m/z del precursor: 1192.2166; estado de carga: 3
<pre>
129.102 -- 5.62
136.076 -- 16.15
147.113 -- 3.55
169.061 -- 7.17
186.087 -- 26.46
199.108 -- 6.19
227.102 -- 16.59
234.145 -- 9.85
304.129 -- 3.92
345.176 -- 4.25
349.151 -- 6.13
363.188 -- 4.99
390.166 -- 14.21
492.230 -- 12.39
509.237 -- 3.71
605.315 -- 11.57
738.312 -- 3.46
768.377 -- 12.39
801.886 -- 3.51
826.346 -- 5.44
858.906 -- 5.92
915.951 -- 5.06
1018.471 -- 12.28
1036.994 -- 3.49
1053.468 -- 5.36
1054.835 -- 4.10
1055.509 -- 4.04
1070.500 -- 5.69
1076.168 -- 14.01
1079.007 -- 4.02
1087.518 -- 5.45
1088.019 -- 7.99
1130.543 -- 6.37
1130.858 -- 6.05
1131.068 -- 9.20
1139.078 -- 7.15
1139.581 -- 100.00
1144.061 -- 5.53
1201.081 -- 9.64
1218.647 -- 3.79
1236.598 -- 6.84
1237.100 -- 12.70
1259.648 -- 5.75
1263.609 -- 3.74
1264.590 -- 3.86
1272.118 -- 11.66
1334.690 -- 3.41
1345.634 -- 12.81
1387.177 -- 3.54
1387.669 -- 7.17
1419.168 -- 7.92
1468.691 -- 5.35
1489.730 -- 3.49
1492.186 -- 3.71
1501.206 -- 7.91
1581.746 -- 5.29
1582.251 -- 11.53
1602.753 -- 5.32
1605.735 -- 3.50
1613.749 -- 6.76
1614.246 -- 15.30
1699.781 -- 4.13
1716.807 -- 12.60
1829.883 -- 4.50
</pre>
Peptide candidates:
  ANYPEYFM[+15.9949]AANLTNEINNNDKLSYYIEESK, almost certain, 99%
Modified residues: oxidation on M8
Calculated mass: 3573.6246 Da
Precursor mass error: +0.9 ppm
Cleavages seen: 21 of 29
Neutral mass: 3573.628 Da
Order not fixed by the main ion series: A1-N2, P4-Y6, N14-E15, N18-D20, K21-L22, S23-Y24
Peak labels: 147.11 (y1), 234.15 (y2), 363.19 (y3), 492.23 (y4), 605.32 (y5), 768.38 (y6), 1018.47 (y8), 1259.65 (y10), 1602.75 (y13), 801.89 (y13(2+)), 1716.81 (y14), 858.91 (y14(2+)), 1829.88 (y15), 1036.99 (y17(2+)), 1087.52 (y18(2+)), 1144.06 (y19(2+)), 1201.08 (y20(2+)), 1236.60 (y21(2+)), 1272.12 (y22(2+)), 1345.63 (y23(2+)), 1419.17 (y24(2+)), 1613.75 (y27(2+)), 1076.17 (y27(3+)), 186.09 (b2), 349.15 (b3), 738.31 (b6), 129.10 (y1-H2O), 345.18 (y3-H2O), 1699.78 (y14-NH3), 1079.01 (y18-NH3(2+)), 1263.61 (y22-NH3(2+)), 1387.18 (y24-CH4SO(2+)), 1492.19 (y25-NH3(2+)), 1581.75 (y27-CH4SO(2+)), 169.06 (b2-NH3), 199.11 (int. PE-CO), 227.10 (int. PE), 390.17 (int. YPE), 136.08 (imm(Y)), 1088.02 (y18(2+) isotope), 1237.10 (y21(2+) isotope), 1387.67 (y24-CH4SO(2+) isotope), 1582.25 (y27-CH4SO(2+) isotope), 1614.25 (y27(2+) isotope)

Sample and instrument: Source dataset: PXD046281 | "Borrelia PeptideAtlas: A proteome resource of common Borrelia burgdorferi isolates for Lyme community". organism=Borreliella burgdorferi. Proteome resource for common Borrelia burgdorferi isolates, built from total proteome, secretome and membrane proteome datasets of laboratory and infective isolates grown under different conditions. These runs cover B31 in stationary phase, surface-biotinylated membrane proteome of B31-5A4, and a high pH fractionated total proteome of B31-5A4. Sample details: run type: fraction series; strain: B31-5A4; extract: total proteome, high pH reversed-phase fractionation; fraction: fraction 4.